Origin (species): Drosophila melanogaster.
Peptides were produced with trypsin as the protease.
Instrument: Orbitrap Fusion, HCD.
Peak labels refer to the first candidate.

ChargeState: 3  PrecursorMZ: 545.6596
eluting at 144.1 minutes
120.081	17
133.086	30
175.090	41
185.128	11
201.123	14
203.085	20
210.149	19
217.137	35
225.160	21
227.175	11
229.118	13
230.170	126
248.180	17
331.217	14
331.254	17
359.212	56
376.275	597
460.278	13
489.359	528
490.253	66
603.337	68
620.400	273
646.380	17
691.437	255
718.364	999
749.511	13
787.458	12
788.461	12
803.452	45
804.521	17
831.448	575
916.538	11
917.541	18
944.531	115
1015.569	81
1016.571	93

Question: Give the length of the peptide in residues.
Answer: A total of 10 residues.

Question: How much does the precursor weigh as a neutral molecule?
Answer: 1633.957 Da, the result of (m/z minus 1.00728) times 3.

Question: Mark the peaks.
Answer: 175.090 (internal AM-CO), 185.128 (internal LA), 201.123 (internal LD-CO), 203.085 (internal AM), 227.175 (internal LL), 229.118 (internal LD), 230.170 (tag ion), 331.217 (a(1)), 359.212 (b(1)), 376.275 (y(1)), 489.359 (y(2)), 490.253 (b(2)), 603.337 (b(3)), 620.400 (y(3)), 691.437 (y(4)), 718.364 (b(4)), 803.452 (a(5)), 804.521 (y(5)), 831.448 (b(5)), 916.538 (a(6)), 944.531 (b(6)), 1015.569 (b(7)), 1016.571 (b(7) isotope)

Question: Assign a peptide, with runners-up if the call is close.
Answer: (+229.16)-EMLDLLAMLK(+229.16) - 99%

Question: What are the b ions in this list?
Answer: b1, b2, b3, b4, b5, b6 and b7.

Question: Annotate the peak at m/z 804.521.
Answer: The signal at m/z 804.521 is annotated y(5): the last 5 residues (LAMLK), charge 1+.

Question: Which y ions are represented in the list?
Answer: y1, y2, y3, y4 and y5.